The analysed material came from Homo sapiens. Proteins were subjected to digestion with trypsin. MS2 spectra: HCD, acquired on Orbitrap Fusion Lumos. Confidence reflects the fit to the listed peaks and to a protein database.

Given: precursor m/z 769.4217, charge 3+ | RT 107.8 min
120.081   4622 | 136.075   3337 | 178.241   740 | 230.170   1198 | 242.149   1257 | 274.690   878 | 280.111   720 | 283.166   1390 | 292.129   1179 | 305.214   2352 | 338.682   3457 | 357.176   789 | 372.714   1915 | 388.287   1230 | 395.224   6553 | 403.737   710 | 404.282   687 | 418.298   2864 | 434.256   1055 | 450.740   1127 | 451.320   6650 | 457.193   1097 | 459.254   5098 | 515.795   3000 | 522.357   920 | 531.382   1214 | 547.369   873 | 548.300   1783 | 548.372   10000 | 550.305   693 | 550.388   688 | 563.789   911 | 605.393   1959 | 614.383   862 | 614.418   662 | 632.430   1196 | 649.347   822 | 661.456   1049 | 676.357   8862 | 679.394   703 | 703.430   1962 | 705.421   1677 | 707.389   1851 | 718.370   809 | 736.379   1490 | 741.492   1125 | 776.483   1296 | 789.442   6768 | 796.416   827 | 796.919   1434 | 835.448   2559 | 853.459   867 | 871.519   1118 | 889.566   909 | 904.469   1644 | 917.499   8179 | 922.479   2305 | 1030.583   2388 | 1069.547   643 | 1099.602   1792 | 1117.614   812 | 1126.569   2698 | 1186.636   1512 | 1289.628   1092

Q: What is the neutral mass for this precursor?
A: 2305.243 Da, i.e. (m/z − 1.00728) × 3.

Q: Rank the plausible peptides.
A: (tmtpro)-QDTSVSFGYQLDLPK(tmtpro)
Confidence: firm, 99%

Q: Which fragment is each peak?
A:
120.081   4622 [F immonium] | 136.075   3337 [Y immonium] | 178.241   740 [unassigned] | 230.170   1198 [unassigned] | 242.149   1257 [unassigned] | 274.690   878 [y2(2+)] | 280.111   720 [unassigned] | 283.166   1390 [unassigned] | 292.129   1179 [int. SFG] | 305.214   2352 [cleaved tag] | 338.682   3457 [unassigned] | 357.176   789 [int. QLD] | 372.714   1915 [unassigned] | 388.287   1230 [unassigned] | 395.224   6553 [unassigned] | 403.737   710 [unassigned] | 404.282   687 [unassigned] | 418.298   2864 [unassigned] | 434.256   1055 [unassigned] | 450.740   1127 [unassigned] | 451.320   6650 [y1] | 457.193   1097 [unassigned] | 459.254   5098 [unassigned] | 515.795   3000 [unassigned] | 522.357   920 [unassigned] | 531.382   1214 [unassigned] | 547.369   873 [unassigned] | 548.300   1783 [b2] | 548.372   10000 [y2] | 550.305   693 [unassigned] | 550.388   688 [unassigned] | 563.789   911 [unassigned] | 605.393   1959 [unassigned] | 614.383   862 [unassigned] | 614.418   662 [unassigned] | 632.430   1196 [unassigned] | 649.347   822 [b3] | 661.456   1049 [y3] | 676.357   8862 [unassigned] | 679.394   703 [unassigned] | 703.430   1962 [unassigned] | 705.421   1677 [unassigned] | 707.389   1851 [unassigned] | 718.370   809 [b4-18] | 736.379   1490 [b4] | 741.492   1125 [unassigned] | 776.483   1296 [y4] | 789.442   6768 [unassigned] | 796.416   827 [unassigned] | 796.919   1434 [unassigned] | 835.448   2559 [b5] | 853.459   867 [unassigned] | 871.519   1118 [unassigned] | 889.566   909 [y5] | 904.469   1644 [b6-18] | 917.499   8179 [unassigned] | 922.479   2305 [b6] | 1030.583   2388 [unassigned] | 1069.547   643 [b7] | 1099.602   1792 [unassigned] | 1117.614   812 [unassigned] | 1126.569   2698 [b8] | 1186.636   1512 [unassigned] | 1289.628   1092 [b9]

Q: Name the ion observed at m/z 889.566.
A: m/z: 889.566 | Ion: y5 | Description: the last 5 residues (LDLPK), charge 1+

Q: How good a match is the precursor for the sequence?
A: Since the calculated m/z is 769.4223, the error works out to -0.8 ppm.